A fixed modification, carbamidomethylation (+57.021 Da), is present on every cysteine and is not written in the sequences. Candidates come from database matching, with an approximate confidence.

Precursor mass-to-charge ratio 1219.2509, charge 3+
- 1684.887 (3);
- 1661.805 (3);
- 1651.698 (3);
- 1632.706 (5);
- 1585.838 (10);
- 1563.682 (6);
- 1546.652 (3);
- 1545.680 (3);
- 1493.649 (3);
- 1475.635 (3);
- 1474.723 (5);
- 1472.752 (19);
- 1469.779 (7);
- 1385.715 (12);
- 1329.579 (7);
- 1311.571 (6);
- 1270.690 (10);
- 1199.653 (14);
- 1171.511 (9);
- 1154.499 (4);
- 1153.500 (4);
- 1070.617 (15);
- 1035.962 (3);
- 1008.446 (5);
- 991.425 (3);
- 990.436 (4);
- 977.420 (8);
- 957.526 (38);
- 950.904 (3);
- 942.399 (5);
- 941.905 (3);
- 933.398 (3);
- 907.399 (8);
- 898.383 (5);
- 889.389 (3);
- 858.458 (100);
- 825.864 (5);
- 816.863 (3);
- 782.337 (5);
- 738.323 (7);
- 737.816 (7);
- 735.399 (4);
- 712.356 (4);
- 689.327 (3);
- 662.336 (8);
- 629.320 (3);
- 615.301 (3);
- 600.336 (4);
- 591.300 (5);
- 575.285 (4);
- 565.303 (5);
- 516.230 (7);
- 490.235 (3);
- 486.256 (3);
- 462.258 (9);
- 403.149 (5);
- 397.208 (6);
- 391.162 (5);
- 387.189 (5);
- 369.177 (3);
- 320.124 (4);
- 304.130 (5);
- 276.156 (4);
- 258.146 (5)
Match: LGFEQNSMTYGTYASYSAVISDAELVPVAESVEK - almost certain
Mods: none
Elemental formula: C162H247N37O57S
Mass error: +0.6 ppm
Bond coverage: 19 of 33
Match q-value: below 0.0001
Annotated peaks:
- 1684.887 (3) "?";
- 1661.805 (3) "?";
- 1651.698 (3) "?";
- 1632.706 (5) "b15-H2O";
- 1585.838 (10) "y15";
- 1563.682 (6) "b14";
- 1546.652 (3) "b14-NH3";
- 1545.680 (3) "b14-H2O";
- 1493.649 (3) "?";
- 1475.635 (3) "?";
- 1474.723 (5) "?";
- 1472.752 (19) "y14";
- 1469.779 (7) "?";
- 1385.715 (12) "y13";
- 1329.579 (7) "b12";
- 1311.571 (6) "b12-H2O";
- 1270.690 (10) "y12";
- 1199.653 (14) "y11";
- 1171.511 (9) "b10";
- 1154.499 (4) "b10-H2O M+1";
- 1153.500 (4) "b10-H2O";
- 1070.617 (15) "y10";
- 1035.962 (3) "?";
- 1008.446 (5) "b9";
- 991.425 (3) "b9-NH3";
- 990.436 (4) "b9-H2O";
- 977.420 (8) "?";
- 957.526 (38) "y9";
- 950.904 (3) "?";
- 942.399 (5) "?";
- 941.905 (3) "?";
- 933.398 (3) "?";
- 907.399 (8) "b8";
- 898.383 (5) "?";
- 889.389 (3) "b8-H2O";
- 858.458 (100) "y8";
- 825.864 (5) "?";
- 816.863 (3) "?";
- 782.337 (5) "?";
- 738.323 (7) "?";
- 737.816 (7) "?";
- 735.399 (4) "?";
- 712.356 (4) "?";
- 689.327 (3) "b6";
- 662.336 (8) "y6";
- 629.320 (3) "?";
- 615.301 (3) "?";
- 600.336 (4) "y11++";
- 591.300 (5) "y5";
- 575.285 (4) "b5";
- 565.303 (5) "?";
- 516.230 (7) "?";
- 490.235 (3) "?";
- 486.256 (3) "?";
- 462.258 (9) "y4";
- 403.149 (5) "int(SDAE)";
- 397.208 (6) "int(PVAE)";
- 391.162 (5) "?";
- 387.189 (5) "int(ISDA)";
- 369.177 (3) "?";
- 320.124 (4) "?";
- 304.130 (5) "?";
- 276.156 (4) "y2";
- 258.146 (5) "y2-H2O"

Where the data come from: The study covers Escherichia coli and Bacillus subtilis subsp. subtilis 6051-HGW. Recorded for this sample: strain: ATCC 6051; material: cells; medium: Bacillus minimal medium with glucose; treatment: glucose-2-13C labeling; dose: 0% 13C2 glucose (natural abundance). The peptides come from proteins digested with trypsin. Instrument used: Q Exactive Plus. Fragmentation used: HCD.